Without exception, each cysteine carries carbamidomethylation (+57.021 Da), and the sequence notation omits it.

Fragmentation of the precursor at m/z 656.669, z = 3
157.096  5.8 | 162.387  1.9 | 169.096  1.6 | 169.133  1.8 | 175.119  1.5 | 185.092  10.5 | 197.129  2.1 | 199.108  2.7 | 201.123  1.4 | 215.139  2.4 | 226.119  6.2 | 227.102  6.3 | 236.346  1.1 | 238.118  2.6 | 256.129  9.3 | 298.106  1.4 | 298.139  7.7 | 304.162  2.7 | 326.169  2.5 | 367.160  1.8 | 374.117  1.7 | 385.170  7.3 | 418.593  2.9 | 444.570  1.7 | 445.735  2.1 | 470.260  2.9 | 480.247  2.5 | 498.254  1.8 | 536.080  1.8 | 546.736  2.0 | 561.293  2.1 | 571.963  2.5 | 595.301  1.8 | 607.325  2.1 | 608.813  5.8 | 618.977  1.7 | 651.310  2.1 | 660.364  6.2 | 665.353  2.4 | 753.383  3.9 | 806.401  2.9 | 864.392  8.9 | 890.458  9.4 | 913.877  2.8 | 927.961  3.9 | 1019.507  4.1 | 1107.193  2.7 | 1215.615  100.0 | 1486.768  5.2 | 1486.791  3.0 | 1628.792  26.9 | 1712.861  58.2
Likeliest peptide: SPAPEASIPVETEVKEER
Match confidence: very strong, 98%
Modifications: none
Molecular formula: C84H138N22O32
Theoretical neutral mass: 1966.9848 Da
Share of listed intensity explained: 72%
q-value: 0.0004
Precursor neutral mass: 1966.985 Da
Residues the ladder does not order: S1-P2, P4-E5, A6-I8, P9-V10, T12-E13, K15-E16
Labelled peaks: 157.096 a2 | 169.096 internal PA | 169.133 internal PV-CO | 175.119 y1 | 185.092 b2 | 197.129 internal PV | 199.108 internal PE-CO | 201.123 internal SI | 227.102 internal PE | 238.118 b3-H2O | 256.129 b3 | 298.139 internal APE | 304.162 y2 | 326.169 internal PVE | 385.170 internal PEAS | 445.735 y7 2+ | 498.254 internal PEASI | 561.293 y4 | 660.364 y5 | 753.383 b8 | 890.458 y7 | 1019.507 y8 | 1215.615 y10 | 1486.768 y13 | 1712.861 y15

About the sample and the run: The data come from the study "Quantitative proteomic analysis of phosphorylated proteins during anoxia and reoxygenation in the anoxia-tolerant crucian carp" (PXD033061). The sample was taken from Carassius carassius. The sample: material: brain; extract: phosphopeptides (TiO2 enrichment). Proteins were subjected to digestion with trypsin. Source instrument: Q Exactive.